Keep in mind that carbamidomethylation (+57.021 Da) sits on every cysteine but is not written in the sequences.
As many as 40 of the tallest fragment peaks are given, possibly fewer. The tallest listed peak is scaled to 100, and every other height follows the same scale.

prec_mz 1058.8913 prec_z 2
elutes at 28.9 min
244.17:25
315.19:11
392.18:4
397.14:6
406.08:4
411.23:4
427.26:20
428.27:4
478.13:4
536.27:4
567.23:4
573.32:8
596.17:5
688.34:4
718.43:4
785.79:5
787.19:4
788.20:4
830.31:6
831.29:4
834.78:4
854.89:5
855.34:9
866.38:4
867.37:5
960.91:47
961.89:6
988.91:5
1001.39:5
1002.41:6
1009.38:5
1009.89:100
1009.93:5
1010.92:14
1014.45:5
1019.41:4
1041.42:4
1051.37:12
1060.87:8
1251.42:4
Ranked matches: {"KNAIAS(ph)DS(ph)EADS(ph)DTEVPK": "medium"}
Measured neutral mass: 2115.768 Da
Fragment annotation:
244.17:25 <y2>
315.19:11 <unassigned>
392.18:4 <unassigned>
397.14:6 <unassigned>
406.08:4 <unassigned>
411.23:4 <unassigned>
427.26:20 <b4>
428.27:4 <unassigned>
478.13:4 <unassigned>
536.27:4 <unassigned>
567.23:4 <unassigned>
573.32:8 <y5>
596.17:5 <unassigned>
688.34:4 <y6>
718.43:4 <unassigned>
785.79:5 <unassigned>
787.19:4 <unassigned>
788.20:4 <unassigned>
830.31:6 <unassigned>
831.29:4 <unassigned>
834.78:4 <unassigned>
854.89:5 <unassigned>
855.34:9 <y7>
866.38:4 <unassigned>
867.37:5 <unassigned>
960.91:47 <unassigned>
961.89:6 <unassigned>
988.91:5 <unassigned>
1001.39:5 <unassigned>
1002.41:6 <unassigned>
1009.38:5 <unassigned>
1009.89:100 <parent-98^2>
1009.93:5 <unassigned>
1010.92:14 <unassigned>
1014.45:5 <unassigned>
1019.41:4 <unassigned>
1041.42:4 <y9>
1051.37:12 <unassigned>
1060.87:8 <unassigned>
1251.42:4 <unassigned>

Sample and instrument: In terms of species, the sample is from Homo sapiens. Protease for the digest: trypsin. Analysis was carried out on autoflex.